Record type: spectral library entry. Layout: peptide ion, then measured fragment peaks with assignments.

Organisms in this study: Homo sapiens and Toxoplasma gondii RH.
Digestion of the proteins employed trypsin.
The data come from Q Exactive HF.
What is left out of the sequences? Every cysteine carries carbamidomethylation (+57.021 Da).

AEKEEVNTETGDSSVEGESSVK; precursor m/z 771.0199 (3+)
129.10	9	y(1)-H2O
136.08	5	?
185.09	6	?
201.09	6	b(2)
231.10	4	int. TE
240.13	4	?
241.08	4	int. EE-H2O
249.16	9	?
256.13	11	?
259.09	5	int. EE
298.12	11	?
364.16	5	?
369.19	4	?
385.17	10	?
386.22	4	?
420.25	8	y(4)
443.24	15	?
458.22	7	b(4)
484.22	5	?
496.21	6	?
600.23	8	?
601.01	9	?
602.74	9	?
606.31	55	y(6)
625.25	8	?
635.28	8	?
653.28	10	?
657.72	9	?
660.27	18	?
669.33	28	?
672.01	16	?
672.14	10	?
673.33	12	?
686.34	35	b(6)
705.34	9	?
717.34	19	y(7)-H2O
721.28	58	?
724.70	20	?
726.35	22	?
729.32	11	?
735.36	100	y(7)
747.32	22	y(15)-H2O 2+
750.32	11	?
755.31	14	?
757.35	16	?
783.38	79	?
789.36	16	?
802.37	16	?
834.42	41	y(8)
861.40	23	?
873.39	17	b(17)-NH3 2+
883.40	41	b(8)-H2O
885.41	18	?
898.40	51	?
907.37	43	?
921.45	48	y(9)
996.44	22	?
1008.48	87	y(10)
1027.45	66	?
1030.47	43	b(9)
1156.49	86	?
1180.53	95	y(12)
1281.59	58	y(13)
1285.56	37	b(12)-H2O
How sure: 99%